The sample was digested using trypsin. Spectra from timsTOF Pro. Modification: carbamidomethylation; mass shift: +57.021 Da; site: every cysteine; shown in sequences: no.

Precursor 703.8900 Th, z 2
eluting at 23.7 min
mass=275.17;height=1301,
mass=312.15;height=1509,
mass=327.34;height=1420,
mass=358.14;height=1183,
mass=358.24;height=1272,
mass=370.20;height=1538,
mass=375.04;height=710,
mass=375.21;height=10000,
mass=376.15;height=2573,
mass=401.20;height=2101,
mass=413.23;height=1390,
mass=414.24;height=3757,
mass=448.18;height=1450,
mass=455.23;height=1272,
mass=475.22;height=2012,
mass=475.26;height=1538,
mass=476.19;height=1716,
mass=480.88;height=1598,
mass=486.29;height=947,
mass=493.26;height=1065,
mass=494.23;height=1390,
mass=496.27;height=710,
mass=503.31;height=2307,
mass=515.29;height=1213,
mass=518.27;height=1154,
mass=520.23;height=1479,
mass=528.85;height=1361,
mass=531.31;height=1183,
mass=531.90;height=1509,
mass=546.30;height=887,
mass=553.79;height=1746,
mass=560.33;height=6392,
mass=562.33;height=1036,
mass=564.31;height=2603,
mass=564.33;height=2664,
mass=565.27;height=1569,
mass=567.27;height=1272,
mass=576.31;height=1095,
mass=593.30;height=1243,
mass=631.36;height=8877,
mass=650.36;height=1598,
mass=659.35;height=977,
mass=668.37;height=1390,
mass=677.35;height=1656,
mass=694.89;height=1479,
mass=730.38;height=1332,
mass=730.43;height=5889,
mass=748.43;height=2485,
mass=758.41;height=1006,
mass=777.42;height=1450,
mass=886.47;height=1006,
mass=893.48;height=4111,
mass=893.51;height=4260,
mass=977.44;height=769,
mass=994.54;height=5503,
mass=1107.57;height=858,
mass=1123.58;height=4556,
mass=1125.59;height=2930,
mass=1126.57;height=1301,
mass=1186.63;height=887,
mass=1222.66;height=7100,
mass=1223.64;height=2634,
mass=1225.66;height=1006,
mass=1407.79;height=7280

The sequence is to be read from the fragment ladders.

Precursor (2+) at m/z 703.8900: neutral mass 1405.765 Da.

From the C-terminus, the y series, with water plus one proton (19.018) as its origin:
y? 375.21: +356.19 = an unresolved gap
y? 503.31: +128.10 = K
y? 560.33: +57.02 = G
y? 631.36: +71.03 = A
y? 730.43: +99.07 = V
y? 893.48: +163.05 = Y
y? 994.54: +101.06 = T
y? 1123.58: +129.04 = E
y? 1222.66: +99.08 = V
Delta (MH+ - last y): 184.11 = perhaps A + L/I (order unknown)

What the steps support is [184.11 Da]VETYVAGK[356.19 Da]; they leave the rest open.

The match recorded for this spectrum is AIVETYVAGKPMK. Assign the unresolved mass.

184.11: AI, 184.121 by calculation
356.19: PMK, 356.188 by calculation
Total: 1405.764 Da calculated, 1405.765 Da from the precursor.

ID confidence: almost certain, 99%
Fragment matches: y3 (375.21), b5-H2O (496.27), y4 (503.31), y5 (560.33), y6 (631.36), b6-H2O (659.35), y12 2+ (668.37), b6 (677.35), p-H2O 2+ (694.89), y7 (730.43), b7-H2O (758.41), b9-H2O (886.47), y8 (893.48), y9 (994.54), y10 (1123.58), y11 (1222.66)